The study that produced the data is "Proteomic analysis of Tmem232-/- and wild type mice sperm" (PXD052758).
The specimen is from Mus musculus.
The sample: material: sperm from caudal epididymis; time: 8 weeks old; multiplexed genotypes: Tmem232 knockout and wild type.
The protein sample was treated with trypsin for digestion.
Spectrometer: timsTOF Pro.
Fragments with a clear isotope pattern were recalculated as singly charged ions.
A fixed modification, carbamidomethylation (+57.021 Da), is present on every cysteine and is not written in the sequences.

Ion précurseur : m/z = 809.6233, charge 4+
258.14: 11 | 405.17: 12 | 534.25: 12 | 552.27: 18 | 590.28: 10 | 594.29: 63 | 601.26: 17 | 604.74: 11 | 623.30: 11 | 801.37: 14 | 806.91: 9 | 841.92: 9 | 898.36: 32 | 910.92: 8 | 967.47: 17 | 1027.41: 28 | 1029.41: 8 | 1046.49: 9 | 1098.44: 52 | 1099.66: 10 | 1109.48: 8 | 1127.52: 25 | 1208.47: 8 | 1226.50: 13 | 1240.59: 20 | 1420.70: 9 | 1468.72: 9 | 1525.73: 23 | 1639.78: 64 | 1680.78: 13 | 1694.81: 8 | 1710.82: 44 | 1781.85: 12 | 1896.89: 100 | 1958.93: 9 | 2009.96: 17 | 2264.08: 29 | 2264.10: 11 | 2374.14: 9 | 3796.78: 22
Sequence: HIDIDPNNAHILDGNAADLQAECDAFEEK (99%)
Mods: only the fixed ones
Calculated mass: 3234.4524 Da
Precursor mass error: +3.6 ppm
Taxon: Mus musculus
Neutral mass: 3234.464 Da
Order taken from the database: H1-D5, P6-H10, L12-D13, C23-D24, F26-K29
Labelled peaks: 552.27 (y4) | 623.30 (y5) | 898.36 (y7) | 1027.41 (y8) | 1098.44 (y9) | 1226.50 (y10) | 594.29 (b5) | 1127.52 (b10) | 1240.59 (b11) | 1468.72 (b13) | 1525.73 (b14) | 1639.78 (b15) | 1710.82 (b16) | 1781.85 (b17) | 1896.89 (b18) | 2009.96 (b19) | 258.14 (y2-H2O) | 1208.47 (y10-H2O) | 604.74 (y10-H2O^2) | 534.25 (PNNAH internal)